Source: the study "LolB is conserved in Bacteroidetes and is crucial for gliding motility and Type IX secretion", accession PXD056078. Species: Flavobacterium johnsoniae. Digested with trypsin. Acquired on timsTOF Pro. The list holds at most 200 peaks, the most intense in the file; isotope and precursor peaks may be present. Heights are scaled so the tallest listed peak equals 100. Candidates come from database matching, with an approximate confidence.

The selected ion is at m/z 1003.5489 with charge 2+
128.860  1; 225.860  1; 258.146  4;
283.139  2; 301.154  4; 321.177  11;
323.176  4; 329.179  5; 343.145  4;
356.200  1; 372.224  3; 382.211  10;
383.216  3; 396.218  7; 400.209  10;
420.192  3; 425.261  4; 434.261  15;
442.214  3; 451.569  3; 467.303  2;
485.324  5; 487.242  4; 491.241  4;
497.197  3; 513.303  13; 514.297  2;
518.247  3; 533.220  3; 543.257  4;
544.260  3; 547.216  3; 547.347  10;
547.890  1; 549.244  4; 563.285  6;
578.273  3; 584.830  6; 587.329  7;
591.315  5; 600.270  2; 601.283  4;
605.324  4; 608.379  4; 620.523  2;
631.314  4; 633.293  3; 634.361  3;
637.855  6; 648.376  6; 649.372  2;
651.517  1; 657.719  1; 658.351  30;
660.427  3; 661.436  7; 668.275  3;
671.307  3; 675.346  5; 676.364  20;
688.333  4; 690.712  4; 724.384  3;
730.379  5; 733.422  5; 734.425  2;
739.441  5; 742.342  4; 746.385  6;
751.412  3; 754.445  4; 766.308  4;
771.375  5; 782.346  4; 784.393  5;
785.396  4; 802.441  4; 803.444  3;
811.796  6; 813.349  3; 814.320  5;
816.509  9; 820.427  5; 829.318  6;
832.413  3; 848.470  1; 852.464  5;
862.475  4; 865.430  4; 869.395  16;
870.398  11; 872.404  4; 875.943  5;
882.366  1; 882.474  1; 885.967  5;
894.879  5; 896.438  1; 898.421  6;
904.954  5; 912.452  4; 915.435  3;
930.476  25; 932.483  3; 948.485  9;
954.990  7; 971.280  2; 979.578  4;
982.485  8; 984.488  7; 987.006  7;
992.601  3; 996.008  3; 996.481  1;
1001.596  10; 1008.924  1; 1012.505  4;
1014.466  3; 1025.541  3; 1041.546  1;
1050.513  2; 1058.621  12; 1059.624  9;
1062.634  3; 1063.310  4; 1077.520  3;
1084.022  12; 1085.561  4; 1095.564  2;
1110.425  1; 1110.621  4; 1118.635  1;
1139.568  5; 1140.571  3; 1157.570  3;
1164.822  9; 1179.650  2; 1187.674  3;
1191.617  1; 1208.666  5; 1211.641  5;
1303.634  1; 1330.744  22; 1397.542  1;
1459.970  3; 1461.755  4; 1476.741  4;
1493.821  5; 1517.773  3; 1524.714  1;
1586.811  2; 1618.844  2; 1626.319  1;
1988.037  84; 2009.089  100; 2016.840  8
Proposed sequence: AAASVLYGSQGANGVILLSSK
Confidence: 0.99
Elemental formula: C88H148N24O29 | Calculated monoisotopic mass: 2005.0844 Da | Mass error: -0.6 ppm | Intensity explained: 27% | Measured neutral mass: 2005.083 Da | Termini: one end was not made by the enzyme
Ion assignments:
internal ASV: 258.146
b4-H2O: 283.139
b4: 301.154
y3: 321.177
b5-H2O: 382.211
b5-H2O iso1: 383.216
y4: 434.261
b6: 513.303
y5: 547.347
y12-H2O++: 584.830
a7: 648.376
b7-H2O: 658.351
y6: 660.427
b7: 676.364
y8: 816.509
b9: 820.427
b10-H2O: 930.476
b10: 948.485
y10: 1001.596
y11: 1058.621
y11 iso1: 1059.624
y14: 1330.744
y15-NH3: 1476.741
y15: 1493.821